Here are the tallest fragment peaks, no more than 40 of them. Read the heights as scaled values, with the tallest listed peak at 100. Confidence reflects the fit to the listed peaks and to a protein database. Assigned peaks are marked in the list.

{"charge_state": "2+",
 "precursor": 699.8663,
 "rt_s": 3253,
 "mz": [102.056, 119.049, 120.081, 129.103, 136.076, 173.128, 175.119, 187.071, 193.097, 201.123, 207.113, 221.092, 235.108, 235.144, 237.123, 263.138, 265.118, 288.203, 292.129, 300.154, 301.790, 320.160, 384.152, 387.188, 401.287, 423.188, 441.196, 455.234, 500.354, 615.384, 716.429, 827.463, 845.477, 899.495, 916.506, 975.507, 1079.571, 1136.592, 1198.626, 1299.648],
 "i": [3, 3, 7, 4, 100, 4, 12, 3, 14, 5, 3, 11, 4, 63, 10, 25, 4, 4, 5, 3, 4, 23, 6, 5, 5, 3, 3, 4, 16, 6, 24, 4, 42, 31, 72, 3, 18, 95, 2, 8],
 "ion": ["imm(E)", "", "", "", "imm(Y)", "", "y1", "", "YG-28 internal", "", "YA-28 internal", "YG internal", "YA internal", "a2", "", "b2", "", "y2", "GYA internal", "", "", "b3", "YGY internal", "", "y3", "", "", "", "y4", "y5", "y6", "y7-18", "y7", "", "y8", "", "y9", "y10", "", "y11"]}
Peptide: VYGYAETDVILR
Posterior probability: 0.99
Alternatives: none close
Modifications: none
Mass error: -0.7 ppm
Explained intensity: 85%
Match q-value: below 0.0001
From protein: ribonuclease Z (SMACR_05302, A0A8S9A0I5)
Measured neutral mass: 1397.718 Da
Order taken from the database: none

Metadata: Sample species: Sordaria macrospora. Sample conditions: strain: R19027 (wild type); genotype: wild type; genome: PRJNA391581; material: mycelium; time: 7 days; medium: BMM liquid medium; method: trypsin digestion, pH 8. Cleaved with trypsin.